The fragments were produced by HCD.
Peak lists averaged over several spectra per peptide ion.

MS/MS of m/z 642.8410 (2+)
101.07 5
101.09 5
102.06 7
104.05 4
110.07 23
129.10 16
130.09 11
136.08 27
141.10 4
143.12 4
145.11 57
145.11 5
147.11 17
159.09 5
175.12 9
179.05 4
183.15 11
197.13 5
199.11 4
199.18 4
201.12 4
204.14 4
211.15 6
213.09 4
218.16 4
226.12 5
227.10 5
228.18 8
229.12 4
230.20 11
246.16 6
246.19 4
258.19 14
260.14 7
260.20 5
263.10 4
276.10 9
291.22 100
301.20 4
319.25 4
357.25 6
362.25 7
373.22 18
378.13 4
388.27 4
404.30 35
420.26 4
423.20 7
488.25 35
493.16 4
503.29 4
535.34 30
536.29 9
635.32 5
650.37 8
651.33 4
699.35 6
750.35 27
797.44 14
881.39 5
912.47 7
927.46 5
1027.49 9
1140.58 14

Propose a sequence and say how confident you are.
(+144.10)-LDDFDMLK(+144.10)
Probability correct: 0.99

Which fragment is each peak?
ion	m/z
Imm-M	104.05
cleaved tag	145.11
a1	230.20
b1	258.19
DF internal	263.10
y1	291.22
b2	373.22
DDF internal	378.13
y2	404.30
b3	488.25
DDFD internal	493.16
y3	535.34
b4	635.32
y4	650.37
b5	750.35
y5	797.44
b6	881.39
y6	912.47
y7	1027.49

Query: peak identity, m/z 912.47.
Ion: y6. m/z: 912.47. Corresponds to the last 6 residues (DFDMLK), charge 1+.

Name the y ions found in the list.
y1, y2, y3, y4, y5, y6 and y7.

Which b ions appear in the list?
b1, b2, b3, b4, b5 and b6.